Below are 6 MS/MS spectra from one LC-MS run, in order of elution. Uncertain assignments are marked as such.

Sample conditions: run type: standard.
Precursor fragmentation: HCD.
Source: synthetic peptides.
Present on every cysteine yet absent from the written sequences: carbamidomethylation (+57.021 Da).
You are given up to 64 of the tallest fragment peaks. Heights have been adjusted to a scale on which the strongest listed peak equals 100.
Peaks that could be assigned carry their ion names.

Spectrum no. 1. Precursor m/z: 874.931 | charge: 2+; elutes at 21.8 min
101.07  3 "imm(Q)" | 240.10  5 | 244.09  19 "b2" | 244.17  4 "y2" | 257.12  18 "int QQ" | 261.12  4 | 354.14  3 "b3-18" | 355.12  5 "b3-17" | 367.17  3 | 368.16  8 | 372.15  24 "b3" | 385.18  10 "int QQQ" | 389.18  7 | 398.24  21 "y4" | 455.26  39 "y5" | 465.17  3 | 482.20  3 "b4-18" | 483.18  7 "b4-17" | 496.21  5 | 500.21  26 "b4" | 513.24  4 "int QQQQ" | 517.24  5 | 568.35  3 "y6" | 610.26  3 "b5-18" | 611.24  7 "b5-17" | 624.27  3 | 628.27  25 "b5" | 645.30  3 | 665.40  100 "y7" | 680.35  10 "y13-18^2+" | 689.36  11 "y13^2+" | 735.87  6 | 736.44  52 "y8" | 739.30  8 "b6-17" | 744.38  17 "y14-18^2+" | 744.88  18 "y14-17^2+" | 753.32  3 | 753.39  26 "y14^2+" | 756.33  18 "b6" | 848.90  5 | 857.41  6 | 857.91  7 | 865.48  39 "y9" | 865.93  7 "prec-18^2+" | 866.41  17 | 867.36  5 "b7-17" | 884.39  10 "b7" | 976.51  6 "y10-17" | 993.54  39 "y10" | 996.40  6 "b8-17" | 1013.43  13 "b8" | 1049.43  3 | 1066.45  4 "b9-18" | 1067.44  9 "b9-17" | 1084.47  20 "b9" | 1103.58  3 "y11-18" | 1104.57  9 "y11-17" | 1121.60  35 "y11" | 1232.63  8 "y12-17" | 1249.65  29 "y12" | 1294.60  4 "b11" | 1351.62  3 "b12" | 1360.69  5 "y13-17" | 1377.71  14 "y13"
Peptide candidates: {"DQQQQQQEAPLGPGPK": "almost certain, 99%"}

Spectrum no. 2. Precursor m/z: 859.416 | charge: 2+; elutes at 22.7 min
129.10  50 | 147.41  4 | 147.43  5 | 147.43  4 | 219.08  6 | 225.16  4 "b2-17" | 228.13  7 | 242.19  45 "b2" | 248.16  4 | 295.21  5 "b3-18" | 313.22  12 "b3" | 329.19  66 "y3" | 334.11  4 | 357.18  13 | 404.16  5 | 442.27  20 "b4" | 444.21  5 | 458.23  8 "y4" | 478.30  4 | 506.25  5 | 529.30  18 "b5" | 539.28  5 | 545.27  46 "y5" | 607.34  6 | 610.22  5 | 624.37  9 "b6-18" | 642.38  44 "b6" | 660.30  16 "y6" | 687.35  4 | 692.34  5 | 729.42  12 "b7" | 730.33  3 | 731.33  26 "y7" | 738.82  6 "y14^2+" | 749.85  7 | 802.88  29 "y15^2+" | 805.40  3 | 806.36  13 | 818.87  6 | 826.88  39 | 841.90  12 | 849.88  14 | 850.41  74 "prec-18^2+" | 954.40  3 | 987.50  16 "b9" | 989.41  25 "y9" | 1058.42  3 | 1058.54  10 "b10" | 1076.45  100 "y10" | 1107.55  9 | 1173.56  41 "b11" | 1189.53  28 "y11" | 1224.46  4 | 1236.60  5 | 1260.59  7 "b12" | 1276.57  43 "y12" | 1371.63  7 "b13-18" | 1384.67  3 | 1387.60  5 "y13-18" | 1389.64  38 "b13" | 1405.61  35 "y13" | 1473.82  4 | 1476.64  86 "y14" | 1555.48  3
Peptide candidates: {"LKAESISEEADSEPGR": "almost certain, 99%"}

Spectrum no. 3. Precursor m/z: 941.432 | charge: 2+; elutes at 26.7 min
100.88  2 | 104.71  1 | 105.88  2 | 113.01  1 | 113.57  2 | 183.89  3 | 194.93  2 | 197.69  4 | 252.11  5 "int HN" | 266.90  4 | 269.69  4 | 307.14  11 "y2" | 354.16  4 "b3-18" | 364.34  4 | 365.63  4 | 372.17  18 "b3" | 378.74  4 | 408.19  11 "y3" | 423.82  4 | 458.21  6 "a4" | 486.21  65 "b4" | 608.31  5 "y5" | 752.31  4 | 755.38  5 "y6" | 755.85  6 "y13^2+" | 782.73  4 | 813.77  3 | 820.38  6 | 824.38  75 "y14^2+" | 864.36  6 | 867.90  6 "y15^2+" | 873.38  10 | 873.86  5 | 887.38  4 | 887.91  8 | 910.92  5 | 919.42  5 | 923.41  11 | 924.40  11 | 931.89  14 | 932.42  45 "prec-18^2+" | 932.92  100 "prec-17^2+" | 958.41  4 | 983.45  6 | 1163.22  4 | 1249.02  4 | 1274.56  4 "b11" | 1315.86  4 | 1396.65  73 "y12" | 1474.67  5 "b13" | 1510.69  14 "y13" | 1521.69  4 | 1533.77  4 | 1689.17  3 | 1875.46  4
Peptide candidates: {"FSHNPNTTNNFSLTCK": "almost certain, 99%"}

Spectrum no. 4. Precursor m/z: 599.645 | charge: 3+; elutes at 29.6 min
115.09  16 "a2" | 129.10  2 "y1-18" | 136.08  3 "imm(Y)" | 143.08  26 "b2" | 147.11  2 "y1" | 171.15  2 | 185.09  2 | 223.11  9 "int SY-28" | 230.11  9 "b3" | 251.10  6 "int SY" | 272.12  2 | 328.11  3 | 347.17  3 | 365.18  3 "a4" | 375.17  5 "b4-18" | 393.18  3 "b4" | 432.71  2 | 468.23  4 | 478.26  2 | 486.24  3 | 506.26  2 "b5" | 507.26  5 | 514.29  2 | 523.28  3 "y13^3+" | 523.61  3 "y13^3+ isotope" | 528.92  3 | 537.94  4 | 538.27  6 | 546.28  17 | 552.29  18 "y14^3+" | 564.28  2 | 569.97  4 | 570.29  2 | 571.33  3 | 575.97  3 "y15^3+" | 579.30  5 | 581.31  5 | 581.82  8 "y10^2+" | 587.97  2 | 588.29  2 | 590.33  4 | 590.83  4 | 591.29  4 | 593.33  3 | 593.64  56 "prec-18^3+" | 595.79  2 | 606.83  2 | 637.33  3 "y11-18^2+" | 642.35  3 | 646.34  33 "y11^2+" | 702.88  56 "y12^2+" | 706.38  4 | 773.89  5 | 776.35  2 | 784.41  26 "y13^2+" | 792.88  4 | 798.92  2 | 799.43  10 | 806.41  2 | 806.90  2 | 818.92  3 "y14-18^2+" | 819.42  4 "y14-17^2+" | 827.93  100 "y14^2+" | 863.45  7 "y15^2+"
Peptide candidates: {"AASYIECSALTQKNLK": "highly likely, 90%"}

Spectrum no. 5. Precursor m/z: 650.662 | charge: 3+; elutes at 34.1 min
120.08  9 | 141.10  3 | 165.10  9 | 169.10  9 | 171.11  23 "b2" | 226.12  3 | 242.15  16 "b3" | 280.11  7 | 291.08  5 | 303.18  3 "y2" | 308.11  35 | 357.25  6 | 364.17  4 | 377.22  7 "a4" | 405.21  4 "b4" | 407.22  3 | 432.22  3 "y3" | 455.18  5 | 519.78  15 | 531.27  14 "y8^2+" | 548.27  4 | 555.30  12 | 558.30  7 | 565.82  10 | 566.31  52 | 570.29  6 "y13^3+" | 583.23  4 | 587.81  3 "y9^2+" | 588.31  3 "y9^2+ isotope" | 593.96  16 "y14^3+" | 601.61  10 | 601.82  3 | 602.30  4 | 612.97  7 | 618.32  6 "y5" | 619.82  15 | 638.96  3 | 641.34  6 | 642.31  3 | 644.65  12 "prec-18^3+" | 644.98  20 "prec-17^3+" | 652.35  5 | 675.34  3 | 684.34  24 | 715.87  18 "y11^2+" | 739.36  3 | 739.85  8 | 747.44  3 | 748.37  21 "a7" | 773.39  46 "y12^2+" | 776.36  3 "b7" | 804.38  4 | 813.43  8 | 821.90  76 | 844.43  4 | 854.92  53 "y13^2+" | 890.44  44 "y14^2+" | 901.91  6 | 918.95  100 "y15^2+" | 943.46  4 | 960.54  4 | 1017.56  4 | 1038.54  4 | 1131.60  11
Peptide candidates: {"IGAYDQQIWEKSVEQR": "almost certain, 99%"}

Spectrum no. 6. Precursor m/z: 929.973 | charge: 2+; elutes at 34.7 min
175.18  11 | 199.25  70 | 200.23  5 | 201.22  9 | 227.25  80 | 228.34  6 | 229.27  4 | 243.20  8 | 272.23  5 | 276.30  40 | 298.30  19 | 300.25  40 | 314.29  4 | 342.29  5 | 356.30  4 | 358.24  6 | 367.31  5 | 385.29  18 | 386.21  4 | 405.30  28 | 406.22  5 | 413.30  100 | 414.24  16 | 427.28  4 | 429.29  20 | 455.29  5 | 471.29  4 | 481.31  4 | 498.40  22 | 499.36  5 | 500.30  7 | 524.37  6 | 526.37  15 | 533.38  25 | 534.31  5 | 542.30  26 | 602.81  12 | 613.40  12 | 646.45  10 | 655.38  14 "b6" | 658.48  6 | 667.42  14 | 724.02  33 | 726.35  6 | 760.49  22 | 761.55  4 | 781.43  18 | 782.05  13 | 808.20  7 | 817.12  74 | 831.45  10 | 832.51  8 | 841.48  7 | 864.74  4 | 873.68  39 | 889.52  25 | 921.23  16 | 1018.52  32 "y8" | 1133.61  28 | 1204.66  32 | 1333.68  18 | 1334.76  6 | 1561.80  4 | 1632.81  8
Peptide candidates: {"ILADIEADEENLKETR": "about even, 60%"}